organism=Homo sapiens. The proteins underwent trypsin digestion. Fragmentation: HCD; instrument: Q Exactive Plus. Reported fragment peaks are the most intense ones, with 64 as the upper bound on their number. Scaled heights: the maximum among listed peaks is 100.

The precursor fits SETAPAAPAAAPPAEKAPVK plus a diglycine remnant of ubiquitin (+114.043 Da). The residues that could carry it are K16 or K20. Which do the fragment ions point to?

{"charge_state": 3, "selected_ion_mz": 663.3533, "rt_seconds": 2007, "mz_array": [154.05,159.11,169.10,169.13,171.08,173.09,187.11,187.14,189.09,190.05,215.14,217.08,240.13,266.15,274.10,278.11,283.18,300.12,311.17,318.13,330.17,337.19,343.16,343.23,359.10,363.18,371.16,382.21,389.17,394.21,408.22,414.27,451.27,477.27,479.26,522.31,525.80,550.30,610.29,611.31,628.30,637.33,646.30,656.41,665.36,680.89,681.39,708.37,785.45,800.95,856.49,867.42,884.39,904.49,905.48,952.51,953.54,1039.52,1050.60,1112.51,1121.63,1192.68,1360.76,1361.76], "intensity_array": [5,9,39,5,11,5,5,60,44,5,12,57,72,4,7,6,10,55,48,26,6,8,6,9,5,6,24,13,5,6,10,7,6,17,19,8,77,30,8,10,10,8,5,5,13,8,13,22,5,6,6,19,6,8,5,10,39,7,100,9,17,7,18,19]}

K16 fits y3 at 343.23 and y4 at 414.27; the alternative, K20, fails to. SETAPAAPAAAPPAEK[GG]APVK, modified at K16.

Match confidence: secure
Ions assigned: 343.23 -> y3 | 414.27 -> y4 | 656.41 -> y5 | 785.45 -> y6 | 856.49 -> y7 | 953.54 -> y8 | 477.27 -> y8(2+) | 1050.60 -> y9 | 525.80 -> y9(2+) | 1121.63 -> y10 | 1192.68 -> y11 | 1360.76 -> y13 | 680.89 -> y13(2+) | 217.08 -> b2 | 318.13 -> b3 | 389.17 -> b4 | 628.30 -> b7 | 867.42 -> b10 | 300.12 -> b3-18 | 371.16 -> b4-18 | 610.29 -> b7-18 | 189.09 -> a2 | 169.10 -> int. AP | 173.09 -> int. TA | 240.13 -> int. APA | 266.15 -> int. APP | 311.17 -> int. APAA | 337.19 -> int. PAAP | 408.22 -> int. PAAPA | 479.26 -> int. PAAPAA | 637.33 -> int. PPAEK[GG] | 708.37 -> int. PPAEK[GG]A | 1361.76 -> y13 iso1